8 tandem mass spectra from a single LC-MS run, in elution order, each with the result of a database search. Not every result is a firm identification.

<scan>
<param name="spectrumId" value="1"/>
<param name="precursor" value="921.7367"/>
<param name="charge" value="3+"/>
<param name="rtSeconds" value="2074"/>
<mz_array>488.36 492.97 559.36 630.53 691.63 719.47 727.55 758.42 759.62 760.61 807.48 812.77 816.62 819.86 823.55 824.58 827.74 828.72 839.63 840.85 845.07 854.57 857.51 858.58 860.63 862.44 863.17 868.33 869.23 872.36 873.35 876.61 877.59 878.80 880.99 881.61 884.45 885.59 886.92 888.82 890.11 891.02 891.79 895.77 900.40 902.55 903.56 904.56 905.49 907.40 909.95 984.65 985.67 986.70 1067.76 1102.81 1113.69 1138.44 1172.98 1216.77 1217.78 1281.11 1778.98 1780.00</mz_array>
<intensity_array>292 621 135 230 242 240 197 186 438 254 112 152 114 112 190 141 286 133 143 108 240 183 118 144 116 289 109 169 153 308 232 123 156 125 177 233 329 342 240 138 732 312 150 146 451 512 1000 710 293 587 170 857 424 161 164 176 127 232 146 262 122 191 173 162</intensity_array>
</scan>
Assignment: TTESGSDSESKPDQ(deam)EAEPQEAAGAQGR
How sure: fair, 70%
Lower-ranked matches: TTESGSDSESKPDQEAEPQ(deam)EAAGAQGR (speculative, 10%)
Peak labels under the best match:
mz,ion
488.36,y5
492.97,y10^2+
559.36,y6
630.53,y7
759.62,y8
760.61,y8 M+1
854.57,y25^3+
881.61,b17-H2O^2+
984.65,y10
985.67,y10 M+1
1067.76,b20^2+
1113.69,y11
1138.44,b22^2+
1172.98,y23^2+
1216.77,y24^2+
1281.11,y25^2+

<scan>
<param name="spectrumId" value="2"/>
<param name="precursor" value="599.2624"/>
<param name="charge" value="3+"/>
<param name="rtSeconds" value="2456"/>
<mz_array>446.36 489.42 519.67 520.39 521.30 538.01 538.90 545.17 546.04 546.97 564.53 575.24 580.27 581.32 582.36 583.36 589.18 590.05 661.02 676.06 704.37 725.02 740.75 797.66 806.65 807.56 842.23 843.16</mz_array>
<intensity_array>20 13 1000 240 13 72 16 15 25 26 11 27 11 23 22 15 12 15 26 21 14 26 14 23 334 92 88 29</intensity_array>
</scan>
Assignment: IAYQRN(deam)DDDEEEAAR
How sure: fair, 70%
Lower-ranked matches: IAYQ(deam)RNDDDEEEAAR (speculative, 15%)
Peak labels under the best match:
mz,ion
546.97,b9^2+
575.24,y5
661.02,y11^2+
676.06,b11^2+
725.02,y12^2+
806.65,y13^2+
842.23,y14^2+

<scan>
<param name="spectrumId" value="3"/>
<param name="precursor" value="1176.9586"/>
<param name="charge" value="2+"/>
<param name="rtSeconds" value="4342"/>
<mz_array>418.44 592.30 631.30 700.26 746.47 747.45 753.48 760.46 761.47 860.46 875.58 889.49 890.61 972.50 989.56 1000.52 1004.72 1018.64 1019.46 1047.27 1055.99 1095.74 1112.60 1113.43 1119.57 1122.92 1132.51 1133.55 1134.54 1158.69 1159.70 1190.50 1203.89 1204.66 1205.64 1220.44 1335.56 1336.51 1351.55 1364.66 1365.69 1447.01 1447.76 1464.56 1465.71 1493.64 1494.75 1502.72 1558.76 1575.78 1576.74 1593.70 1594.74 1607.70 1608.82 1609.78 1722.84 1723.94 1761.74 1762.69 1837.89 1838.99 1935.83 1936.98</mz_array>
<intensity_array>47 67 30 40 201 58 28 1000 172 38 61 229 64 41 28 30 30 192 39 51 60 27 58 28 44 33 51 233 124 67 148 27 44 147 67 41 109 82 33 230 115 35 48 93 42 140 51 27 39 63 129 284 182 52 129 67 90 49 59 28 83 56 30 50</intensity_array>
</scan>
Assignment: LEC(cam)IDNDEC(cam)ADEEPAC(pam)EGGR
How sure: fair, 75%
Peak labels:
mz,ion
418.44,y4
592.30,y5
631.30,b5
760.46,y7
761.47,y7 M+1
860.46,b7
889.49,y8
890.61,y8 M+1
972.50,b8-NH3
989.56,b8
1000.52,y9-H2O
1018.64,y9
1019.46,y9 M+1
1055.99,y18^2+
1132.51,b9-NH3
1133.55,y10
1134.54,y10 M+1
1204.66,y11
1205.64,y11 M+1
1220.44,b10
1335.56,b11
1336.51,b11 M+1
1364.66,y12
1365.69,y12 M+1
1447.76,b12-NH3
1464.56,b12
1465.71,b12 M+1
1493.64,y13
1494.75,y13 M+1
1575.78,b13-H2O
1576.74,b13-NH3
1593.70,b13
1594.74,b13 M+1
1608.82,y14
1609.78,y14 M+1
1722.84,y15
1723.94,y15 M+1
1761.74,b15
1762.69,b15 M+1
1837.89,y16
1838.99,y16 M+1
1935.83,b16

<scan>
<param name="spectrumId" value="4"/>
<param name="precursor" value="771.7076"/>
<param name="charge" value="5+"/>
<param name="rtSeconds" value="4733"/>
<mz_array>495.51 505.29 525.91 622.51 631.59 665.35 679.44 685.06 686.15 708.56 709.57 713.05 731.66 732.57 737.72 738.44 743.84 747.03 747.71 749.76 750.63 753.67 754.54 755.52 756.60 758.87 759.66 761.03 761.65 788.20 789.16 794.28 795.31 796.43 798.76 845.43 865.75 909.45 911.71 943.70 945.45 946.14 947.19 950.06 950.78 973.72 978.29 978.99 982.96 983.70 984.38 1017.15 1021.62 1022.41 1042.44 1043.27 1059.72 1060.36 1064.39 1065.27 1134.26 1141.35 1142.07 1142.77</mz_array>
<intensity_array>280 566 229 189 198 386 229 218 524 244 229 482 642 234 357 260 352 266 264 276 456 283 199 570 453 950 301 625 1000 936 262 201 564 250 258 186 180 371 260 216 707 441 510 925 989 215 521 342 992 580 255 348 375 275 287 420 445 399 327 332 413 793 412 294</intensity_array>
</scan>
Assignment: not identified

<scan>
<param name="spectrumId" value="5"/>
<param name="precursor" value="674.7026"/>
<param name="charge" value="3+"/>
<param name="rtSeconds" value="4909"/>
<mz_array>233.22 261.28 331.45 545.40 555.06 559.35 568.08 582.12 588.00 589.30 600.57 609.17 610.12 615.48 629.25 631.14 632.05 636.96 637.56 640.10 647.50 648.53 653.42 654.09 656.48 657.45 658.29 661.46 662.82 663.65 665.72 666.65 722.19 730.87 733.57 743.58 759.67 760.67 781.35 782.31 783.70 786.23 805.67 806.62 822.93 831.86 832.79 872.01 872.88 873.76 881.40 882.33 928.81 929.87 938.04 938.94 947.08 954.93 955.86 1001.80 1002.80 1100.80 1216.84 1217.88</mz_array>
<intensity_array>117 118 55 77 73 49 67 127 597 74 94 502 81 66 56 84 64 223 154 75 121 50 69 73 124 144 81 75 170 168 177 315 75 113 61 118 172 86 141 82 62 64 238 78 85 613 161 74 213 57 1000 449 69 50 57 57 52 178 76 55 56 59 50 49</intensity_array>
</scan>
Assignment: IFVTTKN(deam)SKNQGIEEALK picked at isotope +1
How sure: tentative, 45%
Lower-ranked matches: IFVTTKNSKN(deam)QGIEEALK picked at isotope +1 (speculative, 30%)
Peak labels under the best match:
mz,ion
233.22,a2
261.28,b2
331.45,y3
568.08,b10^2+
588.00,y16^3+
589.30,y5
609.17,y11^2+
636.96,y17^3+
666.65,y12^2+
730.87,y13^2+
759.67,y7
760.67,y7 M+1
781.35,y14^2+
805.67,b7
806.62,b7 M+1
831.86,y15^2+
881.40,y16^2+
954.93,y17^2+
1001.80,y9
1002.80,b9-H2O
1216.84,y11

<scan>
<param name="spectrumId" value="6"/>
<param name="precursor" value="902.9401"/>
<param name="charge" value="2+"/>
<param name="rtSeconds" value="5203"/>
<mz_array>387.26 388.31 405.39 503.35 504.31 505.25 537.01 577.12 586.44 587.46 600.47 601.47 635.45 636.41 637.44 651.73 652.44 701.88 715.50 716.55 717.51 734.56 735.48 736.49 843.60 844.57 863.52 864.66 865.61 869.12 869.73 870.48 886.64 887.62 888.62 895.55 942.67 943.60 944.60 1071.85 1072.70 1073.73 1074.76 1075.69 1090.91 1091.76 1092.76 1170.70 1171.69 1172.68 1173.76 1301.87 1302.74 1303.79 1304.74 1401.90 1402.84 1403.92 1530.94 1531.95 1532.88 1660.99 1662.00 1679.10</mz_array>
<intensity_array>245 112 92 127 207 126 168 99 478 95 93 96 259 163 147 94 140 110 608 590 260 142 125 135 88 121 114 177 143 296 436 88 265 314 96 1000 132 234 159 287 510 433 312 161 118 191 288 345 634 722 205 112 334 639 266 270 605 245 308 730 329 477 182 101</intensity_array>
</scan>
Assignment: RGSIGEN(deam)QVEVMVEEK
How sure: good, 85%
Molecular formula: C74H125N21O29S; Explained intensity: 17%
Peak labels:
mz,ion
387.26,y3-H2O
405.39,y3
504.31,y4
600.47,b6
635.45,y5
651.73,b12^2+
715.50,b7
734.56,y6
843.60,b8
863.52,y7
942.67,b9
1071.85,b10
1090.91,y9
1170.70,b11
1301.87,b12

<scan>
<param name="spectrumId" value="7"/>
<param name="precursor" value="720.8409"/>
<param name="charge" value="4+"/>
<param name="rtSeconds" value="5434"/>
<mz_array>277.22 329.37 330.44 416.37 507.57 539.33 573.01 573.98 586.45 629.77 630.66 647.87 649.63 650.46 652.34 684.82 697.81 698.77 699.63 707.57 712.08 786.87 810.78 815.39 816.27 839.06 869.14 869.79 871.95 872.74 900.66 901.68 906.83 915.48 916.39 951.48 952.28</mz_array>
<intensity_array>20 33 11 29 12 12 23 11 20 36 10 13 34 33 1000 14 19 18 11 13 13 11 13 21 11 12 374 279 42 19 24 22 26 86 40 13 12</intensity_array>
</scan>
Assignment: unassigned

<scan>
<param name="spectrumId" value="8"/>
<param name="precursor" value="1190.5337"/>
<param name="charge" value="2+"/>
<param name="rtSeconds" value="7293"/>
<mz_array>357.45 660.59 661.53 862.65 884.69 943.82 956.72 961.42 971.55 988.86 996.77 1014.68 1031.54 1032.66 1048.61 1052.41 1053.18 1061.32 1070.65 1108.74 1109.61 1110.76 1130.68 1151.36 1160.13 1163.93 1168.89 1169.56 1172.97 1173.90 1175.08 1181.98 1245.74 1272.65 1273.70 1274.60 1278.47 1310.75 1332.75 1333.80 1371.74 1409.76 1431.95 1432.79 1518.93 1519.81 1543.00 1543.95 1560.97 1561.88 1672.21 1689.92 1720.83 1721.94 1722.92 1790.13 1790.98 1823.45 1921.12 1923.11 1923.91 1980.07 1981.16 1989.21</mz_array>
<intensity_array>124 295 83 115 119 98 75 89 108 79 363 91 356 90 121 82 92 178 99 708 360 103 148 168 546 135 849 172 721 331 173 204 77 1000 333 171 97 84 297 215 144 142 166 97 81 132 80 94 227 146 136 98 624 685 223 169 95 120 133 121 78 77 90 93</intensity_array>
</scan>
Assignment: MQEAMTQEVSDVFSDTTTPIK with a sodium ion in place of a proton (+21.982 Da) (unlocalised)
How sure: good, 90%
Peak labels:
mz,ion
357.45,y3
660.59,y6
661.53,y6 M+1
862.65,y8
961.42,y17^2+
996.77,y18^2+
1031.54,b9-NH3
1032.66,b9-NH3 M+1
1048.61,b9
1061.32,y19^2+
1108.74,y10
1109.61,y10 M+1
1181.98,precursor-H2O^2+
1245.74,y11
1272.65,b11
1273.70,b11 M+1
1332.75,y12
1333.80,y12 M+1
1371.74,b12
1431.95,y13
1432.79,y13 M+1
1518.93,b13
1543.00,y14-H2O
1543.95,y14-NH3
1560.97,y14
1561.88,y14 M+1
1720.83,b15
1721.94,b15 M+1
1790.13,y16
1790.98,y16 M+1
1921.12,y17

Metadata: Organism: Homo sapiens. Sample details: material: carotid atherosclerotic plaque tissue; clinical group: carotid atherosclerosis; method: SDS-PAGE in-gel tryptic digest, label-free LC-MS/MS; fraction: gel band 4. The peptides come from proteins digested with trypsin. Method used for fragmentation: CID. Fragments were measured at unit resolution, so match them within 0.5 m/z.